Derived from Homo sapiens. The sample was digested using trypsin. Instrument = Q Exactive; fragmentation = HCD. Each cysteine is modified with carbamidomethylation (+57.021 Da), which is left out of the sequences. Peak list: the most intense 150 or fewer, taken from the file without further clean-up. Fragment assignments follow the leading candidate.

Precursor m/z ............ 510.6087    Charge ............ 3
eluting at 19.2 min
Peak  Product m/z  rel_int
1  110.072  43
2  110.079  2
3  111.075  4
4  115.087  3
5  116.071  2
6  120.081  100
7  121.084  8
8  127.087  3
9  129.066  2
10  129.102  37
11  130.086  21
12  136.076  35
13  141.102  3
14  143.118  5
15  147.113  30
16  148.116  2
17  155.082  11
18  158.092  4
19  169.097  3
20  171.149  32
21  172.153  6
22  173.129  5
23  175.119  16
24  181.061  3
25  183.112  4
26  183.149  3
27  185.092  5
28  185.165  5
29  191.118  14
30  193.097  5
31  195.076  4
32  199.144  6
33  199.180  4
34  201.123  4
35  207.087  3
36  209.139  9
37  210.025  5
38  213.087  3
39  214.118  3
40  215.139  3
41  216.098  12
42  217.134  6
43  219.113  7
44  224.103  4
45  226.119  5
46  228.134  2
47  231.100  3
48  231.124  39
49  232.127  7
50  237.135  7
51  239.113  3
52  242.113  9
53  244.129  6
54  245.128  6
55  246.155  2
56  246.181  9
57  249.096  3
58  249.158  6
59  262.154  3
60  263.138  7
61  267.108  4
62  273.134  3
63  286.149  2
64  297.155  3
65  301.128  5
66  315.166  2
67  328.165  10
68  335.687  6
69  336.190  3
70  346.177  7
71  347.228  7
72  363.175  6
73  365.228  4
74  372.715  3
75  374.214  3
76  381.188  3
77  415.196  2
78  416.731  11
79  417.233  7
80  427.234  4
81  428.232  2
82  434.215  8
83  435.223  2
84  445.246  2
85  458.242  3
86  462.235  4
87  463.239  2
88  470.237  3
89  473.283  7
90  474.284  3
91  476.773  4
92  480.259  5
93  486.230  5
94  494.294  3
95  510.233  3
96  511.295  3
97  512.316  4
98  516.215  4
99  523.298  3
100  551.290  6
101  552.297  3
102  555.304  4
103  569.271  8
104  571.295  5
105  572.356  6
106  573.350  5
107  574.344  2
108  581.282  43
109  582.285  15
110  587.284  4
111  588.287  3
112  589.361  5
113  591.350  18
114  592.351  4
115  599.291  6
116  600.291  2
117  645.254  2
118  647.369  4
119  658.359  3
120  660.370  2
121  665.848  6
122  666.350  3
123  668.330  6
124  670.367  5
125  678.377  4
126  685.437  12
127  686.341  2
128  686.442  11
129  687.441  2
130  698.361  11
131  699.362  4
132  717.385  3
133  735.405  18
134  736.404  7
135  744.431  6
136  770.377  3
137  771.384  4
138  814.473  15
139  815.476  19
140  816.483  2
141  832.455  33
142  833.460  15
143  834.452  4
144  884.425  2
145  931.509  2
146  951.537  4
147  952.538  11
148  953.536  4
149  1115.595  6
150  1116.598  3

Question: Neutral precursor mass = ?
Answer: 1528.804 Da, which is the difference m/z − 1.00728 multiplied by 3.

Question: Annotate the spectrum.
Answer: y1+ at 147.113 | y2+ at 246.181 | y3+ at 347.228 | y4+ at 494.294 | y5+ at 591.350 | y6+ at 678.377 | y7+ at 735.405 | y8+ at 832.455 | y8++ at 416.731 | b2+ at 219.113 | b4+ at 462.235 | b5+ at 599.291 | b6+ at 698.361 | b9++ at 470.237 | y1-H2O+ at 129.102 | y1-NH3+ at 130.086 | y6-H2O+ at 660.370 | y7-H2O+ at 717.385 | b5-H2O+ at 581.282 | a2+ at 191.118 | a5+ at 571.295 | a6+ at 670.367 | int PG-CO at 127.087 | int PG at 155.082 | int TV-CO at 173.129 | int TV-H2O at 183.112 | int SP at 185.092 | int TV at 201.123 | int HV-CO at 209.139 | int PF-CO at 217.134 | int PGS-H2O at 224.103 | int HV at 237.135 | int PGS at 242.113 | int DK at 244.129 | int PF at 245.128 | int ADK at 315.166 | int PFT-H2O at 328.165 | int PFT at 346.177 | int KHV at 365.228 | int DKH at 381.188 | int PFTV at 445.246 | int DKHV at 480.259 | int PGSPFT at 587.284 | Imm-H at 110.072 | Imm-F at 120.081 | Imm-H isotope at 111.075 | Imm-F isotope at 121.084 | y1+ isotope at 148.116 | y8++ isotope at 417.233 | b4+ isotope at 463.239 | b5-H2O+ isotope at 582.285 | int PGSPFT isotope at 588.287 | y5+ isotope at 592.351 | b5+ isotope at 600.291 | b6+ isotope at 699.362 | y7+ isotope at 736.404 | y8+ isotope at 833.460

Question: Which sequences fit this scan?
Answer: FADKHVPGSPFTVK (confidence 99%)

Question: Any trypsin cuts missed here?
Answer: 1, after K4.

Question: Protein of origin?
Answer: Filamin-C (FLNC, Q14315), residues 2114 to 2127.

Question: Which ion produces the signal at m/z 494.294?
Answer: mz=494.294; ion=y4+; description=the last 4 residues (FTVK), charge 1+